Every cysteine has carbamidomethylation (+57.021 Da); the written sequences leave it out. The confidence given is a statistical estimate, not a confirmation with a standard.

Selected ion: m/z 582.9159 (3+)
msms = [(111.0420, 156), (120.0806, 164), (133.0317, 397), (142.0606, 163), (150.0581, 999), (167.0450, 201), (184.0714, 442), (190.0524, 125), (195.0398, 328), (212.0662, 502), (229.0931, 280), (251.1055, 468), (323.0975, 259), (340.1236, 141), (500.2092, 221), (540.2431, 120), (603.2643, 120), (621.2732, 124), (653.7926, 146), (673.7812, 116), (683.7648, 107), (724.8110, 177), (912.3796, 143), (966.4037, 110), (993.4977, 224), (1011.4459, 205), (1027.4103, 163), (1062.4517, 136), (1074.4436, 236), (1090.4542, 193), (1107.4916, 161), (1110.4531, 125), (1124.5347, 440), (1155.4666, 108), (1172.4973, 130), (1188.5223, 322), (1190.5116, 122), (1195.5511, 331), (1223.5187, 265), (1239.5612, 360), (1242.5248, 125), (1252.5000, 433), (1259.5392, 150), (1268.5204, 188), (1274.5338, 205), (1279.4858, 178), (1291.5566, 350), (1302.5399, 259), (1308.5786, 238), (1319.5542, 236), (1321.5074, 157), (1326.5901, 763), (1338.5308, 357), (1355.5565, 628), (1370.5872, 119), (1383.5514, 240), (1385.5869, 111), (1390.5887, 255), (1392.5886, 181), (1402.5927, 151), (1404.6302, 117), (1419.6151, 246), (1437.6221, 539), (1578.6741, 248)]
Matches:
1. NNQSDIVNAIM(ox)ELTM with a calcium ion in place of two protons (+37.947 Da) (unlocalised) (prob. 0.40)
2. another sequence or form (prob. 0.60)
Neutral mass: 1745.726 Da
Marked peaks: 150.0581: y1, 1326.5901: y12-CH4SO, 1355.5565: a12, 212.0662: b2-NH3, 251.1055: y2, 1239.5612: y11-CH4SO, 229.0931: b2, 1390.5887: y12, 1383.5514: b12, 1319.5542: b12-CH4SO, 1090.4542: b10-NH3, 340.1236: b3-NH3, 1190.5116: b11-CH4SO

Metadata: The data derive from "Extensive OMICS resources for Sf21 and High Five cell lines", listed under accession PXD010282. Organisms in this study: Spodoptera frugiperda and Trichoplusia ni. Conditions of this sample: strain: Sf21; material: cells; extract: tryptic peptides, high pH reversed-phase prefractionated; method: MaxQuant Andromeda peak list, HCD FTMS. Digest: trypsin. Fragment m/z values are singly charged equivalents where a charge could be assigned, and as recorded otherwise.